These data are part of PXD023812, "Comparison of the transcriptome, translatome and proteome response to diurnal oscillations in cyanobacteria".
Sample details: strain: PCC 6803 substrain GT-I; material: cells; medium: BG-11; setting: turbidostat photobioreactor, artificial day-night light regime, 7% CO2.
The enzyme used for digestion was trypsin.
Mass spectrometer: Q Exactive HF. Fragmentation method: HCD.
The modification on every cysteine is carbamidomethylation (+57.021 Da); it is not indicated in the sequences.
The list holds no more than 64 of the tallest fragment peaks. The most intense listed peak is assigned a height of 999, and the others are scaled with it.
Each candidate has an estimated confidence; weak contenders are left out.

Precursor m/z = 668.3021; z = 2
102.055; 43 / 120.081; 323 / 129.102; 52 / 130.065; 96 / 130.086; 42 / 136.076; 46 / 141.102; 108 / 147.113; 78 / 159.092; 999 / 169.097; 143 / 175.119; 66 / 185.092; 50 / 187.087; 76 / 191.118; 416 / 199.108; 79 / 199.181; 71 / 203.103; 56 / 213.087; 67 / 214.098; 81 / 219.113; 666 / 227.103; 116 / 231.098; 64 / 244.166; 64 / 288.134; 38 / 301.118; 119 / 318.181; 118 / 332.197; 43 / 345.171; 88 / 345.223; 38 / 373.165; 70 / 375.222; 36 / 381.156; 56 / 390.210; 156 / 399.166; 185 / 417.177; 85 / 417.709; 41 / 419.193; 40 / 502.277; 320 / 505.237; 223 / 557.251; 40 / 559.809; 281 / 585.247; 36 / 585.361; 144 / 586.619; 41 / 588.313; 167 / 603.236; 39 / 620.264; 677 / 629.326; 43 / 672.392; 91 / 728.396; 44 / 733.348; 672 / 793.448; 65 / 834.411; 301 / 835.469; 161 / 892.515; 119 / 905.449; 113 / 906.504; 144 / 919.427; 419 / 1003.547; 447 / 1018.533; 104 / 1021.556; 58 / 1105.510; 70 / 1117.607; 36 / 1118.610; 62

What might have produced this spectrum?
* ETWWLN[+0.9840]DQSR | 99%

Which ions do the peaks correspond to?
175.119 is y1 | 390.210 is y3 | 505.237 is y4 | 620.264 is y5 | 733.348 is y6 | 919.427 is y7 | 1105.510 is y8 | 231.098 is b2 | 417.177 is b3 | 603.236 is y5-NH3 | 213.087 is b2-H2O | 399.166 is b3-H2O | 585.247 is b4-H2O | 102.055 is a1 | 203.103 is a2 | 159.092 is imm W

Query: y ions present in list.
y1, y3, y4, y5, y6, y7 and y8.